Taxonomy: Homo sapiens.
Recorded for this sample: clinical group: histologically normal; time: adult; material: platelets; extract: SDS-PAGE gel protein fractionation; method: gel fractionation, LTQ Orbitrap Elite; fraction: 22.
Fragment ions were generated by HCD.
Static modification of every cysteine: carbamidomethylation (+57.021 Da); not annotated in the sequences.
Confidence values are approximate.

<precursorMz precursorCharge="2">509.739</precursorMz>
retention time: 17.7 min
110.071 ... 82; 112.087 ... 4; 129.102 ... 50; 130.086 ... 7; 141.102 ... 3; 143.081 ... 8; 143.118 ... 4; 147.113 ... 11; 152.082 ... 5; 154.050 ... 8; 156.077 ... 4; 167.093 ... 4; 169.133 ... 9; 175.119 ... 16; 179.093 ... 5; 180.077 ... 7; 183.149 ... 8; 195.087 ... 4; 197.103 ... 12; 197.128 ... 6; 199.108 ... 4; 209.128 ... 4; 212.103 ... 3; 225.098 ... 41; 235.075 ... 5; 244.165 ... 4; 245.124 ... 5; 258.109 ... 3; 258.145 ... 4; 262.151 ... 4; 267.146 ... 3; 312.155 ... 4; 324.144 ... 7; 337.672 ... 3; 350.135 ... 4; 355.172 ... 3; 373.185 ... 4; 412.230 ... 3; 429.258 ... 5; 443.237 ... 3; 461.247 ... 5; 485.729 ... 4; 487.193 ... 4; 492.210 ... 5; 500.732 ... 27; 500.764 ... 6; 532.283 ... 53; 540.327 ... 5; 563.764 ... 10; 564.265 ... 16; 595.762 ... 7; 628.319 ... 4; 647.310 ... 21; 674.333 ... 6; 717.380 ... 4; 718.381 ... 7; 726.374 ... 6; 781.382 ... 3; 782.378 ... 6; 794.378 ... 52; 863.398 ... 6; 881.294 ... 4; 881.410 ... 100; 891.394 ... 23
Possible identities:
1. HSFDAAQSR: 0.99
Modified residues: none | Share of listed intensity explained: 60% | Source protein: Regulator of G-protein signaling 18 (RGS18, Q9NS28) | Residues: 171-179 | Organism: Homo sapiens | Observed mass: 1017.463 Da | Order taken from the database: A6-Q7
Fragment assignments:
- y_1 +R, 175.119
- y_2 +S, 262.151
- y_4 +AQ, 461.247
- y_5 +A, 532.283
- y_6 +D, 647.310
- y_7 +F, 794.378
- y_8 +S, 881.410
- b_2 +HS, 225.098
- b_4 +FD, 487.193
- y_2-NH3, 245.124
- y_3-NH3, 373.185
- y_4-H2O, 443.237
- y_8-H2O, 863.398
- a_2, 197.103
- parent-H2O 2+, 500.732
- internal AA, 143.081
- internal DAA, 258.109
- internal SFD, 350.135
- Imm-H, 110.071
- Imm-R-NH3, 112.087